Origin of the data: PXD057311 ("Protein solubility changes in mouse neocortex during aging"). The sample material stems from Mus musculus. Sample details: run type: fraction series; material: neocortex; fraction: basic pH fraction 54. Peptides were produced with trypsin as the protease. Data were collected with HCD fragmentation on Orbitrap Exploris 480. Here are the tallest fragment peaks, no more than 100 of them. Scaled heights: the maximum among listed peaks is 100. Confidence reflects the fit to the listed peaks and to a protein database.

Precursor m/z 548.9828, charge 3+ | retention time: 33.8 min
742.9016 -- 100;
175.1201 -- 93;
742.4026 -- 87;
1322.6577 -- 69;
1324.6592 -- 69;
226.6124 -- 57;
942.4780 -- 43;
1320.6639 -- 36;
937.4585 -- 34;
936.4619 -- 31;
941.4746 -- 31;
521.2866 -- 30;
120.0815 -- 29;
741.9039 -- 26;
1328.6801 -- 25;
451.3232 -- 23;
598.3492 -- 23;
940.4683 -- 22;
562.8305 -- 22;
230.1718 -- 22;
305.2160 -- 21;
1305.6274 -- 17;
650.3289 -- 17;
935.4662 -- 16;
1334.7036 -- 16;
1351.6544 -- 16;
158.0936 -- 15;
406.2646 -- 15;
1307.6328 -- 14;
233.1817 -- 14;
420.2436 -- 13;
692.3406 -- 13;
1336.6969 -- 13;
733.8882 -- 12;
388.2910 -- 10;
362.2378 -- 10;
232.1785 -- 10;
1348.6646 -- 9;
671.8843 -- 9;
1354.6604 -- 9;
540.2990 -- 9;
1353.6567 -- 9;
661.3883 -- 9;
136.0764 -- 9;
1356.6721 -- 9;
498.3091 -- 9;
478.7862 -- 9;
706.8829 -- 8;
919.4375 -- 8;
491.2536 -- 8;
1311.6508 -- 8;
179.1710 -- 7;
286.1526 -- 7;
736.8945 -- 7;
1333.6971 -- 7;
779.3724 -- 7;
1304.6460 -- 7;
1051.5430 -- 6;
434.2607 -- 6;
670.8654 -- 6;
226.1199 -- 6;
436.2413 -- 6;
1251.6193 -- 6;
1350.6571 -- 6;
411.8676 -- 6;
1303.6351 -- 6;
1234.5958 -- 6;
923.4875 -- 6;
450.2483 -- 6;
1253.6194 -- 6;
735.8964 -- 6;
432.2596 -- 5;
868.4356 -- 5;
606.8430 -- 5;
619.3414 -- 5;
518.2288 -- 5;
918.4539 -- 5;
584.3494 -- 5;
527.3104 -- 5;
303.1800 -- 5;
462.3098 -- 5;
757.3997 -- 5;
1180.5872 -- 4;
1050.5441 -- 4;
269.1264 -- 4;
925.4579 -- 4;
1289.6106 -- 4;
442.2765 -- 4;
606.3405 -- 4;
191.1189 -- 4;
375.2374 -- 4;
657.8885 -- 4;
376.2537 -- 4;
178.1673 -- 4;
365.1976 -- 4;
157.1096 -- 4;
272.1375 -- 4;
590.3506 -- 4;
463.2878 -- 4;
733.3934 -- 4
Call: [TMTpro]-EK[TMTpro]EEAFQR
Posterior probability: 99%
PTMs: a TMTpro tag on the N-terminus and a TMTpro tag on K2
Explained intensity: 22%
Bonds covered: 7 of 7
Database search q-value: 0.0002
Measured neutral mass: 1643.927 Da
Order not fixed by the main ion series: none
Peak annotations: 120.0815 is imm. F, 157.1096 is y1-H2O, 158.0936 is y1-NH3, 175.1201 is y1, 286.1526 is y2-NH3, 303.1800 is y2, 305.2160 is intact tag, 406.2646 is a1, 434.2607 is b1, 450.2483 is y3, 498.3091 is b3²⁺, 521.2866 is y4, 562.8305 is b4²⁺, 598.3492 is b5²⁺, 606.3405 is y7²⁺, 606.8430 is y7²⁺ iso1, 650.3289 is y5, 671.8843 is b6²⁺, 779.3724 is y6